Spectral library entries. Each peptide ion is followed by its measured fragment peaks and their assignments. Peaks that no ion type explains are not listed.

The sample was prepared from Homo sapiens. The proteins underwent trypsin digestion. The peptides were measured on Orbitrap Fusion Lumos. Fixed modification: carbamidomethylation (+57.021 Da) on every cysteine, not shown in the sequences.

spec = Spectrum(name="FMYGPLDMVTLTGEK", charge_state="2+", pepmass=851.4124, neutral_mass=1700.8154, data=[(251.121, 100.0, "a2"), (279.116, 40.2, "b2"), (326.172, 26.9, "internal PLD"), (333.176, 22.9, "y3"), (648.353, 53.6, "y6"), (747.420, 29.9, "y7"), (878.451, 30.2, "y8"), (993.490, 61.2, "y9"), (1106.571, 26.1, "y10"), (1203.629, 42.5, "y11"), (1260.640, 65.9, "y12"), (1423.714, 41.7, "y13")])
ID confidence: 99%